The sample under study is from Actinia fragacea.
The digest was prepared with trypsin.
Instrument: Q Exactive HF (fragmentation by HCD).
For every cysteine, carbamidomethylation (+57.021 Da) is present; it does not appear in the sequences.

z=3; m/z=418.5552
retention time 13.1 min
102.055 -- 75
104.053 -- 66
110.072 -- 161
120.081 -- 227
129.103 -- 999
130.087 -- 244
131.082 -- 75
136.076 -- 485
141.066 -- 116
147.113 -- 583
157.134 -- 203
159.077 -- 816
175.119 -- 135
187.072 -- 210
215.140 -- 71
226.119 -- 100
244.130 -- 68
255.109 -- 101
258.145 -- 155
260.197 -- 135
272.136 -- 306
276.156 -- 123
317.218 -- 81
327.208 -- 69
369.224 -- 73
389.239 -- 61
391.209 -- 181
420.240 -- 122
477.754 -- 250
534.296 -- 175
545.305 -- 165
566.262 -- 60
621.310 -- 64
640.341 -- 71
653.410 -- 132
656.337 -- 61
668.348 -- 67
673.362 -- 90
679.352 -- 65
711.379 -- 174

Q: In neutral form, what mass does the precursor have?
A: Neutral mass: 1252.644 Da; formula: (m/z − 1.00728) × 3.

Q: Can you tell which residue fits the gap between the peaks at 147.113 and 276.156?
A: Here the gap is 129.043, a match for glutamate (E) with its residue mass of 129.043.

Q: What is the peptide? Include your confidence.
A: DALDKANHIEK [99%]

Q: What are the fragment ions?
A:
129.103 y1-H2O
159.077 a2
147.113 y1
477.754 y8++
130.087 y1-NH3
187.072 b2
534.296 y9++
711.379 y6
110.072 Imm-H
258.145 y2-H2O
276.156 y2
420.240 y7++
102.055 Imm-E
640.341 y5
244.130 int DK
389.239 y3

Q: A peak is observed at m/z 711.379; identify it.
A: It is y6 at m/z 711.379: the last 6 residues (ANHIEK), charge 1+.

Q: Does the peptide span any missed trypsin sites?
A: 1, located after K5.

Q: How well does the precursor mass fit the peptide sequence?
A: Calculated m/z 418.5543 implies an error of +2.1 ppm.